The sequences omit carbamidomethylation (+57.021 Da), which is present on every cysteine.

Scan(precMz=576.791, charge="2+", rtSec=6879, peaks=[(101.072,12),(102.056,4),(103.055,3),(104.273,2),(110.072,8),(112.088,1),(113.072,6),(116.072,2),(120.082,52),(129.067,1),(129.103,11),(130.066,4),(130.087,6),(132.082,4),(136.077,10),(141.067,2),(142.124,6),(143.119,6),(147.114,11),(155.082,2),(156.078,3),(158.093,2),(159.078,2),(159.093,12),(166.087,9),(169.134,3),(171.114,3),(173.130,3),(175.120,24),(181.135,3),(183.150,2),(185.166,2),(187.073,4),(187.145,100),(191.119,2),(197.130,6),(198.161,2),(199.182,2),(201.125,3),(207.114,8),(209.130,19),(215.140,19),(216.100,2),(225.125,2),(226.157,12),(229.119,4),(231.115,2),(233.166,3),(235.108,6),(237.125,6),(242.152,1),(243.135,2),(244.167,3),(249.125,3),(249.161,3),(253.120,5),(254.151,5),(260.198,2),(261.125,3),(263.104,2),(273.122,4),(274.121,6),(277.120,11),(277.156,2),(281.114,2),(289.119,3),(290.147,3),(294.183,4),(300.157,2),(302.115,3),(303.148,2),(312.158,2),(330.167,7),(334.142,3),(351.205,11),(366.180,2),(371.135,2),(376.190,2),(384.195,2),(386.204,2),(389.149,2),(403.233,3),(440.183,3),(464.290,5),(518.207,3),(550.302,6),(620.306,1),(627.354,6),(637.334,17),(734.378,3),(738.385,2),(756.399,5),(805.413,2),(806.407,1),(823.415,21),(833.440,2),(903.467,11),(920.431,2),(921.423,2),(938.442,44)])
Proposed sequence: TIDWSFIDR
How sure: confident, 99%
Monoisotopic mass: 1151.5611 Da
Share of listed intensity explained: 55%
Cleavages seen: 7 of 8
Taxon: Candida albicans
Neutral mass: 1151.567 Da
Peak labels: [(175.120, "y1 +R"), (290.147, "y2 +D"), (403.233, "y3 +I"), (550.302, "y4 +F"), (637.334, "y5 +S"), (823.415, "y6 +W"), (938.442, "y7 +D"), (215.140, "b2 +TI"), (330.167, "b3 +D"), (158.093, "y1-17"), (273.122, "y2-17"), (386.204, "y3-17"), (620.306, "y5-17"), (920.431, "y7-18"), (921.423, "y7-17"), (197.130, "b2-18"), (312.158, "b3-18"), (187.145, "a2"), (201.125, "int. ID-28"), (207.114, "int. SF-28"), (229.119, "int. ID"), (235.108, "int. SF"), (274.121, "int. WS"), (302.115, "int. DW"), (371.135, "int. DWS-18"), (376.190, "int. FID"), (389.149, "int. DWS"), (112.088, "immonium R-17"), (120.082, "immonium F"), (159.093, "immonium W")]

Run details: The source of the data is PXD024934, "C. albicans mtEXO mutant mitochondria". Sample species: Candida albicans. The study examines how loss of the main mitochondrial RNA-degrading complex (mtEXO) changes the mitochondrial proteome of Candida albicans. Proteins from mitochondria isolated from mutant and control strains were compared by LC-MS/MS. The sample: material: isolated mitochondria; extract: FASP trypsin digest. Cleaved with trypsin. Instrument: LTQ Orbitrap Elite, HCD.